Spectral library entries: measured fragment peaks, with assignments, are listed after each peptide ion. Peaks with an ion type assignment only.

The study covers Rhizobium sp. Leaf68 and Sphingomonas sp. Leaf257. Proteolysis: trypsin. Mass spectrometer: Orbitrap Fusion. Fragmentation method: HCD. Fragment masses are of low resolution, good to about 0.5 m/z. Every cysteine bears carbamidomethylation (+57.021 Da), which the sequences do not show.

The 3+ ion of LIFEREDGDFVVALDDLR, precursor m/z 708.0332
120.10 <4565> "imm(F)"
157.13 <712> "y1-18"
175.11 <1011> "y1"
199.18 <3928> "a2"
227.17 <1460> "b2"
288.16 <6757> "y2"
403.21 <1706> "y3"
518.31 <2856> "y4"
519.32 <498> "y4 isotope"
538.35 <959> "b9(2+)"
611.83 <1482> "b10(2+)"
631.41 <5888> "y5"
632.47 <1017> "y5 isotope"
661.35 <539> "b11(2+)"
685.40 <477> "y6-17"
702.40 <9999> "y6"
703.37 <2842> "y6 isotope"
801.49 <9262> "y7"
802.45 <2416> "y7 isotope"
900.57 <888> "y8"
901.55 <509> "y8 isotope"
948.63 <3278> "y16(2+)"
996.47 <831> "y17-17(2+) or y17-18(2+)"
1075.58 <2839> "b9"
1076.45 <823> "b9 isotope"
Confidence: 99%

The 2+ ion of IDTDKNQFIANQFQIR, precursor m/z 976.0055
175.12 <2712> "y1"
229.11 <2359> "b2"
416.25 <1564> "y3"
427.13 <1377> "b4-18"
445.19 <1476> "b4"
563.35 <2778> "y4"
573.33 <1702> "b5"
670.34 <3123> "b6-17"
671.44 <1505> "b6-17 isotope"
687.32 <1674> "b6"
691.47 <2535> "y5"
805.49 <3512> "y6"
806.42 <1983> "y6 isotope"
859.46 <932> "y7-17"
862.34 <6130> "y14(2+)"
876.50 <9999> "y7"
877.52 <4830> "y7 isotope"
919.55 <1230> "y15(2+)"
962.55 <963> "b8"
989.54 <4924> "y8"
990.62 <2592> "y8 isotope"
1058.44 <1014> "b9-17"
1136.71 <2744> "y9"
1137.58 <2032> "y9 isotope"
Confidence: 99%

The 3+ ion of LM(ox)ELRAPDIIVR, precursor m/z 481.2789
175.11 <2044> "y1"
261.04 <1092> "b2"
274.23 <371> "y2"
387.24 <807> "y3"
470.31 <1004> "y8(2+)"
500.42 <2812> "y4"
501.32 <556> "y4 isotope"
527.01 <6020> "y9(2+)"
582.53 <2287> "y10-18(2+)"
591.56 <9999> "y10(2+)"
615.40 <564> "y5"
665.01 <4968> "y11(2+)"
712.46 <851> "y6"
783.46 <754> "y7"
Confidence: 99%

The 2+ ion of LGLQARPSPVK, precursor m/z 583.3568
129.04 <9160> "y1-18"
147.11 <9999> "y1"
171.08 <2241> "b2"
246.08 <1960> "y2"
343.29 <2707> "y3"
412.28 <3883> "b4"
441.75 <2366> "y8(2+)"
460.96 <3250> "b9(2+)"
498.37 <5596> "y9(2+)"
526.72 <6813> "y10(2+)"
527.34 <7250> "y5"
574.56 <7049> "precursor-18(2+)"
639.47 <4300> "b6"
683.43 <2619> "y6"
737.46 <1687> "y7-17"
754.48 <6288> "y7"
755.52 <1436> "y7 isotope"
805.50 <2083> "b8-18"
823.48 <4612> "b8"
882.58 <4457> "y8"
1019.64 <8512> "b10"
1020.62 <2449> "b10 isotope"
1052.68 <1700> "y10"
Confidence: 99%

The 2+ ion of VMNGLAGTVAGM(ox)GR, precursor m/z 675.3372
175.07 <1340> "y1"
203.11 <3032> "a2"
231.15 <1810> "b2"
232.12 <1352> "y2"
384.15 <1440> "b4-18"
402.18 <1709> "b4"
436.23 <2267> "y4"
487.35 <1783> "a5"
489.29 <1099> "y5-18"
507.31 <2785> "y5"
606.31 <2112> "y6"
689.39 <1003> "y7-18"
707.35 <1323> "y7"
764.41 <7582> "y8"
765.44 <1439> "y8 isotope"
835.35 <9999> "y9"
836.51 <1620> "y9 isotope"
948.61 <1583> "y10"
1005.51 <1030> "y11"
Confidence: 99%